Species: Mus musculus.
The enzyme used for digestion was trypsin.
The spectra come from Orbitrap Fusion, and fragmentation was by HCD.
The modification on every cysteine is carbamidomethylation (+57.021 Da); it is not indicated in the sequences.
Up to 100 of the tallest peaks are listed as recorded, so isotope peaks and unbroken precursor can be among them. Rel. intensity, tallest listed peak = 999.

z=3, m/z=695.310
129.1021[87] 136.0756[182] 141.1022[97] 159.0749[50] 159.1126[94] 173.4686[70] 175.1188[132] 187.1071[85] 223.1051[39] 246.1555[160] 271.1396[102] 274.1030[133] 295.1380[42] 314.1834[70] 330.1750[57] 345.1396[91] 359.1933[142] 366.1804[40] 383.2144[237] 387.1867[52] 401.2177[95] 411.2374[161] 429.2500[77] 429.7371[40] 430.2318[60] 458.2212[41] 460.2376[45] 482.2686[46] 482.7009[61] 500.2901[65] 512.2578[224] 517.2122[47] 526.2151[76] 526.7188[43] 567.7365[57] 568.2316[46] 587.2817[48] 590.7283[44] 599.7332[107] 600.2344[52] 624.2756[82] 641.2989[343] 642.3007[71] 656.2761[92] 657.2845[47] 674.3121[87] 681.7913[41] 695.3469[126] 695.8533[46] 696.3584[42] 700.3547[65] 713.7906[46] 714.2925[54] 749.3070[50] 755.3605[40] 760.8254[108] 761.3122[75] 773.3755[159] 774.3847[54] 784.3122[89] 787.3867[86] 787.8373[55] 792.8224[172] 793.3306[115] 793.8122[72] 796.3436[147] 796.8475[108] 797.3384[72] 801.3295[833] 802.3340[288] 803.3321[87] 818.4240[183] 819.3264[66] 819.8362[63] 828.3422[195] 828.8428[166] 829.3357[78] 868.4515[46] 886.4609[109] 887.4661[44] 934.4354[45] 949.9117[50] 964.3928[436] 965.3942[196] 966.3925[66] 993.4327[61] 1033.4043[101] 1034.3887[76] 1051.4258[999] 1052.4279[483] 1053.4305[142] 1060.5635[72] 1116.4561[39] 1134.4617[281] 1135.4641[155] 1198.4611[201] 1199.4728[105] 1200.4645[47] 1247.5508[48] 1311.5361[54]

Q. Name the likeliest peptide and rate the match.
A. VSK[GG]ASADLM[Oxidation]SYCEEHAR
Posterior probability: 0.99
Close rivals: none

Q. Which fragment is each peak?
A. Y immonium 136.0756, internal-AS 159.0749, a2 159.1126, y1 175.1188, b2 187.1071, y2 246.1555, internal-SAD 274.1030, internal-K[GG]A 314.1834, internal-SK[GG] 330.1750, internal-ASAD 345.1396, y3 383.2144, internal-SADL 387.1867, b3-H2O 411.2374, b4-H2O 482.2686, y7^2 482.7009, y4 512.2578, y8-H2O^2 517.2122, y8^2 526.2151, y8^2+i 526.7188, y9-CH4SO^2 567.7365, y9-H2O^2 590.7283, y9^2 599.7332, y9^2+i 600.2344, y5-NH3 624.2756, y5 641.2989, y5+i 642.3007, y10^2 656.2761, y11-CH4SO^2 681.7913, y11^2 713.7906, y11^2+i 714.2925, y12^2 749.3070, b7-H2O 755.3605, y13-CH4SO^2 760.8254, b7 773.3755, b7+i 774.3847, y13^2 792.8224, y13^2+i 793.3306, y14-CH4SO^2 796.3436, y14-CH4SO^2+i 796.8475, y6 801.3295, y6+i 802.3340, y6+2i 803.3321, y14^2 828.3422, y14^2+i 828.8428, b8-H2O 868.4515, b8 886.4609, b8+i 887.4661, y7 964.3928, y7+i 965.3942, y7+2i 966.3925, y8-H2O 1033.4043, y8-NH3 1034.3887, y8 1051.4258, y8+i 1052.4279, y8+2i 1053.4305, y9-CH4SO 1134.4617, y9-CH4SO+i 1135.4641, y9 1198.4611, y9+i 1199.4728, y10-CH4SO 1247.5508, y10 1311.5361

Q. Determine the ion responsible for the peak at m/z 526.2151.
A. The signal at m/z 526.2151 is annotated y8^2: the last 8 residues (SYCEEHAR), charge 2+.

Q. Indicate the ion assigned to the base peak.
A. m/z: 1051.4258 | Ion: y8 | Description: the last 8 residues (SYCEEHAR), charge 1+

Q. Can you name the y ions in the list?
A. y1, y2, y3, y4, y5, y6, y7, y8, y9, y10, y11, y12, y13 and y14.